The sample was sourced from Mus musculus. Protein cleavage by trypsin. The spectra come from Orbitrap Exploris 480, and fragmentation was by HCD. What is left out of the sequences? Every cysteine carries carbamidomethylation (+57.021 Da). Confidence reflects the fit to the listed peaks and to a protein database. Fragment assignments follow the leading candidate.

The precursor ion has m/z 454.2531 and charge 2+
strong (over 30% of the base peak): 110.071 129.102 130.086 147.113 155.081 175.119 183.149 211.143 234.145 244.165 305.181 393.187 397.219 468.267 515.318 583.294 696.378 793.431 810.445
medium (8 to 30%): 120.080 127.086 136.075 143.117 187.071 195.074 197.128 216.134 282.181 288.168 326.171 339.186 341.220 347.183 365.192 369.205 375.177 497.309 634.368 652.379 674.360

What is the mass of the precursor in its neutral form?
The m/z less the proton mass (1.00728), all multiplied by 2, is 906.492 Da.

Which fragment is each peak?
147.11: y1 +K
234.15: y2 +S
305.18: y3 +A
515.32: y5 +PL
652.38: y6 +H
810.45: y8 +GT
155.08: b2 +PG
393.19: b4 +TH
674.36: b7 +PLA
129.10: y1-18
130.09: y1-17
216.13: y2-18
497.31: y5-18
634.37: y6-18
375.18: b4-18
127.09: a2
365.19: a4
183.15: internal PL-28
211.14: internal PL
282.18: internal PLA
110.07: H immonium

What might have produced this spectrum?
PGTHPLASK (confident)

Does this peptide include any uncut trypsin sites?
Missed cleavages: none.